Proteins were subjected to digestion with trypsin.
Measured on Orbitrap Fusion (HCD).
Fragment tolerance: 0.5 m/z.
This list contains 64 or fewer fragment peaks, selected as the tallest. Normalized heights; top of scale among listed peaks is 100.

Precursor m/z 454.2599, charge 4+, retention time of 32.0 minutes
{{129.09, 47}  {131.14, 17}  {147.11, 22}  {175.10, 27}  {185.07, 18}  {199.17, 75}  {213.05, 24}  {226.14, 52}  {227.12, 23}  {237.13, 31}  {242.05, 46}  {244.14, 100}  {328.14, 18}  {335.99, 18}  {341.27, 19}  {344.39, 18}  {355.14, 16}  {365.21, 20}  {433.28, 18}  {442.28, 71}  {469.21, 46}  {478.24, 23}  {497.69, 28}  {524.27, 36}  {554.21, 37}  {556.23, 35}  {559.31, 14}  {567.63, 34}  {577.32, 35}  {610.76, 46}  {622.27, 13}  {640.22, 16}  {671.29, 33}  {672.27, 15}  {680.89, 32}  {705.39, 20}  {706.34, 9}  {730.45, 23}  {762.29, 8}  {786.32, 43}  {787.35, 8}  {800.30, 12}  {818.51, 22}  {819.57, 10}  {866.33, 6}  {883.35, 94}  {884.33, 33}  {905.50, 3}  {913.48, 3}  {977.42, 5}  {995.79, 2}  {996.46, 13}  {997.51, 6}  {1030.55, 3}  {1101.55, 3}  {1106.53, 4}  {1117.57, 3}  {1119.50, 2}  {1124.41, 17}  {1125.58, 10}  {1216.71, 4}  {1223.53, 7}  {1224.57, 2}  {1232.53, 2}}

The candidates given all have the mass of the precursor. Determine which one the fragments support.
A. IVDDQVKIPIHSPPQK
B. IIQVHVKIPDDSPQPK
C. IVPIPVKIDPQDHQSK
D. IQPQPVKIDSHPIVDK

Candidate B: IIQVHVKIPDDSPQPK.

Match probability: 99%
Annotated peaks:
mz,ion
147.11,y1
244.14,y2
469.21,y4
556.23,y5
671.29,y6
786.32,y7
883.35,y8
442.28,y8 2+
996.46,y9
1124.41,y10
1223.53,y11
680.89,y12 2+
730.45,y13 2+
567.63,y15 3+
355.14,b3
818.51,b7
129.09,y1-H2O
226.14,y2-H2O
866.33,y8-NH3
433.28,y8-H2O 2+
1106.53,y10-H2O
913.48,b8-H2O
199.17,a2
672.27,y6 13C
787.35,y7 13C
819.57,b7 13C
884.33,y8 13C
997.51,y9 13C
1125.58,y10 13C
1224.57,y11 13C